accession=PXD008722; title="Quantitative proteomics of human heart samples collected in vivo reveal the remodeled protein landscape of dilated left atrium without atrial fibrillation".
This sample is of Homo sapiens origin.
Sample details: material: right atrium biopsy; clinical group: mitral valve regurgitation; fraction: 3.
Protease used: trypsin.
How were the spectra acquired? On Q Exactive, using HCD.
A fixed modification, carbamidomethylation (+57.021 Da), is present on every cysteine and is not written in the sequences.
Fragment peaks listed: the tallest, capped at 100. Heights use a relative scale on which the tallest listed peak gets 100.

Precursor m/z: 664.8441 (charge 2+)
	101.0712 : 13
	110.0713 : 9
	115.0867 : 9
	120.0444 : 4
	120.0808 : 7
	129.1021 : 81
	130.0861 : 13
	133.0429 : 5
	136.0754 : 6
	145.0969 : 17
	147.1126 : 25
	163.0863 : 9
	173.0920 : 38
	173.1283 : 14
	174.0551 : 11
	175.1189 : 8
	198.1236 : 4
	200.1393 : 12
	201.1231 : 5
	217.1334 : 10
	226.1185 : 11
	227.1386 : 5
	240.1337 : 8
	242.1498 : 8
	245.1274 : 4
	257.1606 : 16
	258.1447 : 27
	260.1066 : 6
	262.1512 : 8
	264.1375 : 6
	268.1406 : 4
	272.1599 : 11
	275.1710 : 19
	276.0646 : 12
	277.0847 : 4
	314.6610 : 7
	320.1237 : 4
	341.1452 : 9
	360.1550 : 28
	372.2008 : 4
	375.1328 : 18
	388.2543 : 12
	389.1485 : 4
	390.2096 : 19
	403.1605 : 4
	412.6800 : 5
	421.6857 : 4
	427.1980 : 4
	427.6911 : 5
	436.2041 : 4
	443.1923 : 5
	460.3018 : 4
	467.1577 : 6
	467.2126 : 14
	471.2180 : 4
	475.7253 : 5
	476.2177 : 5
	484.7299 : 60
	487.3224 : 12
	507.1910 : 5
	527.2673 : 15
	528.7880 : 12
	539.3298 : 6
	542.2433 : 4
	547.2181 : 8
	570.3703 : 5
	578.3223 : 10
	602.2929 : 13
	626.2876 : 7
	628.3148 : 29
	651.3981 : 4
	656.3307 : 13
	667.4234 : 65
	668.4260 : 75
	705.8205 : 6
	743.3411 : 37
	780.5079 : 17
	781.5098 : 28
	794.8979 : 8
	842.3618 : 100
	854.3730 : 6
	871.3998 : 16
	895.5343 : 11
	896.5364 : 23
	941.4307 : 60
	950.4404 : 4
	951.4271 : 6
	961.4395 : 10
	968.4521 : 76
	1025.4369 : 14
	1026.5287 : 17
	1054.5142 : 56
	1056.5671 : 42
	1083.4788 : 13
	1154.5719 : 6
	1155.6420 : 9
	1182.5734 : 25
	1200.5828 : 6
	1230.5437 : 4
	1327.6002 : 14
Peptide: [Gln->pyro-Glu]-QRESAATDVLQK - very high, 99%
Chemical formula: C55H93N17O21
Monoisotopic mass: 1327.6732 Da
Error: +0.3 ppm
Explained intensity: 32%
Bonds covered: 6 of 11
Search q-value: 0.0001
Protein's organism: Homo sapiens
Fragment assignments:
b8	842.36
y1-18	129.10
b9	941.43
b10	1054.51
y2-17	258.14
y1	147.11
b11	1182.57
y2	275.17
y2-18	257.16
immonium Q	101.07
y1-17	130.09
prec-17^2	656.33
y3	388.25
y4	487.32
b6	626.29
a11	1154.57
b8-18^2	412.68
b2	268.14
b8^2	421.69
b9^2	471.22
Apparently also in the isolation window: TAVCDIPPRGLK, 2+, precursor 663.86. Ions: b2 173.09, b3 272.16, b5 547.22, y5 570.37, y6 667.42, y7 780.51, y8 895.53